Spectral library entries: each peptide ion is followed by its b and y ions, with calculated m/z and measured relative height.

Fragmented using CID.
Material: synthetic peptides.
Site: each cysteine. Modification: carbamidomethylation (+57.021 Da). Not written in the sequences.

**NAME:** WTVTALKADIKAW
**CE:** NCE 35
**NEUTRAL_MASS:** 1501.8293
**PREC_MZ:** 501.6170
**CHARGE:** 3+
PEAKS
'205.097','4.4' = y1
'276.134','6.6' = y2
'288.134','17.6' = b2
'316.674','2.2' = y5^2+
'352.192','6.6' = y6^2+
'387.203','5.5' = b3
'400.737','8.8' = b7^2+
'404.229','4.4' = y3
'416.240','42.8' = y7^2+
'436.255','5.5' = b8^2+
'472.782','13.2' = y8^2+
'488.250','5.5' = b4
'493.769','5.5' = b9^2+
'508.300','12.1' = y9^2+
'517.313','11.0' = y4
'550.311','1.1' = b10^2+
'558.824','50.5' = y10^2+
'559.287','39.6' = b5
'608.358','100.0' = y11^2+
'614.358','6.6' = b11^2+
'632.340','11.0' = y5
'649.877','6.6' = b12^2+
'658.882','81.3' = y12^2+
'672.372','3.3' = b6
'703.377','17.6' = y6
'800.466','3.3' = b7
'831.472','2.2' = y7

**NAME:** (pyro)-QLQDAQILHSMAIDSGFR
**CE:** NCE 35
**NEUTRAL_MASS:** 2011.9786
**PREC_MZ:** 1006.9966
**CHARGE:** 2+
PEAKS
'353.182','15.0' = b3
'379.209','2.0' = y3
'466.241','62.0' = y4
'468.209','58.0' = b4
'539.246','53.0' = b5
'560.764','3.0' = y10^2+
'581.268','17.0' = y5
'617.306','2.0' = y11^2+
'667.305','13.0' = b6
'673.848','1.0' = y12^2+
'694.352','13.0' = y6
'737.877','4.0' = y13^2+
'765.389','28.0' = y7
'773.396','47.0' = y14^2+
'774.380','14.0' = b14^2+
'780.389','50.0' = b7
'830.909','7.0' = y15^2+
'893.473','6.0' = b8
'894.939','5.0' = y16^2+
'896.429','26.0' = y8
'951.481','1.0' = y17^2+
'983.461','72.0' = y9
'1030.532','20.0' = b9
'1117.564','12.0' = b10
'1120.520','100.0' = y10
'1233.604','76.0' = y11
'1248.604','5.0' = b11
'1319.641','11.0' = b12
'1346.688','26.0' = y12
'1432.725','11.0' = b13
'1474.747','6.0' = y13
'1545.784','1.0' = y14
'1547.752','29.0' = b14
'1634.784','1.0' = b15
'1660.811','1.0' = y15
'1838.874','1.0' = b17

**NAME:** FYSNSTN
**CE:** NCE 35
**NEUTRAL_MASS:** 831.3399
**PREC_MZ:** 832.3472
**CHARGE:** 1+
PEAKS
'311.139','18.1' = b2
'321.140','10.8' = y3
'398.171','2.4' = b3
'435.183','14.5' = y4
'512.214','47.0' = b4
'522.215','86.8' = y5
'599.246','62.6' = b5
'685.279','8.4' = y6
'700.294','100.0' = b6

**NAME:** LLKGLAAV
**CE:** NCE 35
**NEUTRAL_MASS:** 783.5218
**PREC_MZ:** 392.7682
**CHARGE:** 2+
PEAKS
'118.086','10.0' = y1
'189.123','12.0' = y2
'227.175','36.0' = b2
'260.160','6.0' = y3
'263.192','2.0' = b5^2+
'334.229','16.0' = b7^2+
'355.270','2.0' = b3
'412.292','1.0' = b4
'430.266','4.0' = y5
'525.376','11.0' = b5
'558.361','100.0' = y6
'596.413','21.0' = b6
'667.450','70.0' = b7
'671.445','7.0' = y7

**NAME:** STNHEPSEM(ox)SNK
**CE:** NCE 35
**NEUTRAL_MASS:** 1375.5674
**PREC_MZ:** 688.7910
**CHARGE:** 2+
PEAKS
'348.188','7.1' = y3
'356.153','2.4' = y6^2+
'404.679','2.4' = y7^2+
'440.189','11.9' = b4
'441.683','2.4' = b8^2+
'495.223','14.3' = y4
'515.201','4.8' = b9^2+
'537.730','33.3' = y9^2+
'569.231','73.8' = b5
'594.751','21.4' = y10^2+
'624.266','4.8' = y5
'645.275','4.8' = y11^2+
'666.284','4.8' = b6
'808.351','100.0' = y7
'882.359','11.9' = b8
'937.393','28.6' = y8
'1029.394','4.8' = b9
'1074.452','7.1' = y9

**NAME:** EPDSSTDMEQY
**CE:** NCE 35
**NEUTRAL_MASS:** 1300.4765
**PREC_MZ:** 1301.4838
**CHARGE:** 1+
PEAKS
'439.182','3.4' = y3
'570.223','13.6' = y4
'617.241','3.4' = b6
'685.250','8.5' = y5
'732.268','15.3' = b7
'786.297','20.3' = y6
'863.309','37.3' = b8
'873.329','11.9' = y7
'960.362','18.6' = y8
'992.351','66.1' = b9
'1075.388','10.2' = y9
'1120.410','100.0' = b10
'1172.441','5.1' = y10

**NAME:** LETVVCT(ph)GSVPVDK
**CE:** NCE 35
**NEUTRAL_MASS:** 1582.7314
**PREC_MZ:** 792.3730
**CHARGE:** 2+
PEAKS
'243.134','3.0' = b2
'262.140','8.0' = y2
'344.182','7.0' = b3
'351.195','4.0' = y7^2+
'361.208','3.0' = y3
'441.702','3.0' = y8^2+
'443.250','4.0' = b4
'458.261','100.0' = y4
'521.717','7.0' = y9^2+
'542.318','7.0' = b5
'557.329','18.0' = y5
'571.252','4.0' = y10^2+
'620.786','6.0' = y11^2+
'644.361','5.0' = y6
'671.310','22.0' = y12^2+
'701.383','16.0' = y7
'702.349','12.0' = b6
'882.397','5.0' = y8
'883.363','6.0' = b7
'940.385','2.0' = b8
'1027.417','4.0' = b9
'1042.427','21.0' = y9
'1126.485','21.0' = b10
'1141.496','16.0' = y10
'1223.538','2.0' = b11
'1240.564','2.0' = y11
'1322.606','4.0' = b12
'1341.612','6.0' = y12
'1437.633','4.0' = b13

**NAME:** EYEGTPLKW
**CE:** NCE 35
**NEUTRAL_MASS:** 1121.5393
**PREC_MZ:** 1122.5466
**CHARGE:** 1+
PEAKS
'333.192','10.0' = y2
'422.156','1.0' = b3
'446.276','1.0' = y3
'479.177','7.0' = b4
'543.329','100.0' = y4
'580.225','5.0' = b5
'644.377','5.0' = y5
'677.278','2.0' = b6
'701.398','26.0' = y6
'790.362','17.0' = b7
'830.441','15.0' = y7
'918.457','29.0' = b8
'993.504','21.0' = y8

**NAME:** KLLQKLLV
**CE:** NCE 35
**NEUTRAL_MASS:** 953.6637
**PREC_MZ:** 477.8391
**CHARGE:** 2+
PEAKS
'231.170','20.7' = y2
'242.186','6.9' = b2
'355.270','27.6' = b3
'362.758','55.2' = b6^2+
'413.792','10.3' = y7^2+
'419.300','100.0' = b7^2+
'472.349','17.2' = y4
'483.329','17.2' = b4
'600.408','10.3' = y5
'611.424','17.2' = b5
'713.492','34.5' = y6
'724.508','31.0' = b6
'826.576','27.6' = y7
'837.592','6.9' = b7

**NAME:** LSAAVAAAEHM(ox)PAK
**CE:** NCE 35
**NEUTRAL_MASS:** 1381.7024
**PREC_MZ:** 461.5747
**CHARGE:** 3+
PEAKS
'201.123','6.0' = b2
'315.203','1.0' = y3
'343.198','1.0' = b4
'435.711','1.0' = y8^2+
'442.266','2.0' = b5
'471.229','4.0' = y9^2+
'520.763','8.0' = y10^2+
'556.282','8.0' = y11^2+
'591.800','100.0' = y12^2+
'599.297','1.0' = y5
'618.806','1.0' = b13^2+
'635.316','21.0' = y13^2+

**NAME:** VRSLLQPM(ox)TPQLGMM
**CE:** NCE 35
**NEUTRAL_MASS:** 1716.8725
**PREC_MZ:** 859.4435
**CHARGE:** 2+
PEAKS
'451.204','2.0' = y4
'456.293','2.0' = b4
'569.377','13.0' = b5
'570.316','2.0' = b10^2+
'634.345','1.0' = b11^2+
'676.316','19.0' = y6
'690.887','12.0' = b12^2+
'697.436','100.0' = b6
'719.398','9.0' = b13^2+
'777.363','6.0' = y7
'784.918','38.0' = b14^2+
'794.488','5.0' = b7
'941.524','5.0' = b8
'1021.452','87.0' = y9
'1042.571','18.0' = b9
'1149.510','10.0' = y10
'1262.594','2.0' = y11
'1267.683','7.0' = b11
'1380.767','2.0' = b12
'1437.788','2.0' = b13
'1462.710','2.0' = y13

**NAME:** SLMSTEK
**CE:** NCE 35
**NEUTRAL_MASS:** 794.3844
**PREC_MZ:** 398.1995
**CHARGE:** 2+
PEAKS
'201.123','31.0' = b2
'298.141','3.0' = y5^2+
'332.164','3.0' = b3
'354.683','1.0' = y6^2+
'377.203','2.0' = y3
'464.235','15.0' = y4
'595.276','100.0' = y5